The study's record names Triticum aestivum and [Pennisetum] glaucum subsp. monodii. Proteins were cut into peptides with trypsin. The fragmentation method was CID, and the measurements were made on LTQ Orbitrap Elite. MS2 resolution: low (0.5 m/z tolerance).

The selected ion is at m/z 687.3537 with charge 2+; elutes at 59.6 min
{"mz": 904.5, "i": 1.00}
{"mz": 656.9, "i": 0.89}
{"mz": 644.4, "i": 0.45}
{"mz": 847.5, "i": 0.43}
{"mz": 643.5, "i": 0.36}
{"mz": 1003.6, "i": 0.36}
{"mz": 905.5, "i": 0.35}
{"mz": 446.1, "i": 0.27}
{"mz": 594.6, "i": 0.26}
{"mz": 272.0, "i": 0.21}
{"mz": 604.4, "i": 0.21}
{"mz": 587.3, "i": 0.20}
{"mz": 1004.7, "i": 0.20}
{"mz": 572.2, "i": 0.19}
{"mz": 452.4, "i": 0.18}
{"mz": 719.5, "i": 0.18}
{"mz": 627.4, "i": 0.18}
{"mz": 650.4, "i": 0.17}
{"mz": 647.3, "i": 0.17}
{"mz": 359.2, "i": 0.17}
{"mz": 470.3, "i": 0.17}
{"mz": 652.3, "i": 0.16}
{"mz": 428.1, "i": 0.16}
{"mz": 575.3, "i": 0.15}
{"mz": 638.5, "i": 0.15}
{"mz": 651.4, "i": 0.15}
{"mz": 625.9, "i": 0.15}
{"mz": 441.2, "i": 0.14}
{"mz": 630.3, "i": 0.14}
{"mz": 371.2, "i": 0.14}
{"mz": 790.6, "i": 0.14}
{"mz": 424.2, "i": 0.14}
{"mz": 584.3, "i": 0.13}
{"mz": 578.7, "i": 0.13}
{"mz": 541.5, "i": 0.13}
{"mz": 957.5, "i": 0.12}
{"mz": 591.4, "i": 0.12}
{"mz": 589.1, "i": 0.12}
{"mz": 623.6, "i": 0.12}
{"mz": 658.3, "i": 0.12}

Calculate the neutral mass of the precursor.
1372.693 Da, obtained as 2 × (m/z − 1.00728).

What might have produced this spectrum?
SIAVVGGADGTSPSR [99%]

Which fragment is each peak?
359.2: y3
604.4: y6
719.5: y7
790.6: y8
847.5: y9
424.2: y9++
904.5: y10
1003.6: y11
470.3: b5
584.3: b7
452.4: b5-H2O
587.3: y6-NH3 or y13++
905.5: y10 M+1
1004.7: y11 M+1

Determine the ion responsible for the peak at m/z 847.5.
mz=847.5; ion=y9; description=the last 9 residues (GADGTSPSR), charge 1+

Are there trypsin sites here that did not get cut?
There are none.